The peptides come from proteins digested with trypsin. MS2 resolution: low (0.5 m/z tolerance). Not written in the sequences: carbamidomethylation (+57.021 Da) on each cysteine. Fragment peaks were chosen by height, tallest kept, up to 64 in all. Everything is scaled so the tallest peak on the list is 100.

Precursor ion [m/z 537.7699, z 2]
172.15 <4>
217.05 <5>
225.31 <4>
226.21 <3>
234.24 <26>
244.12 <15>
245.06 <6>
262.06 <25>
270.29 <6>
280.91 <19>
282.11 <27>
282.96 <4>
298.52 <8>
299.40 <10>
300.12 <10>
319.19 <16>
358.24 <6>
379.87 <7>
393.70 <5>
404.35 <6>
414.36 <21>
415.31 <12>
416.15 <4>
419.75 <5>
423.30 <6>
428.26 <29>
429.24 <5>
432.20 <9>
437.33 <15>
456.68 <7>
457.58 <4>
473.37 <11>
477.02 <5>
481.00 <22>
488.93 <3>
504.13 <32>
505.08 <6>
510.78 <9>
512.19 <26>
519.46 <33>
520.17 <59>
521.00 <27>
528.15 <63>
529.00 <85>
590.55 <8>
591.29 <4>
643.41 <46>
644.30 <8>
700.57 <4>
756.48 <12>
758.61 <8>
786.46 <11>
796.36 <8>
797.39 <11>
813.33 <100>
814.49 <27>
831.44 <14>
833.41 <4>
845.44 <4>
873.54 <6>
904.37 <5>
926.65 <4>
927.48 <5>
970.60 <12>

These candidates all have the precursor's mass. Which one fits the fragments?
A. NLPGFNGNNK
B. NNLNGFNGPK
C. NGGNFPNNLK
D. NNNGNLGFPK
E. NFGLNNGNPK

E fits best.

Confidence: 99%
Interpreted peaks:
y3 358.24
y6 643.41
y7 756.48
y8 813.33
y9(2+) 481.00
b2 262.06
b3 319.19
b4 432.20
b8 831.44
y8-NH3 796.36
b4-H2O 414.36
a2 234.24
a4 404.35
b2-H2O or y2 244.12
p-H2O(2+) 529.00
y6 iso1 644.30
y8 iso1 814.49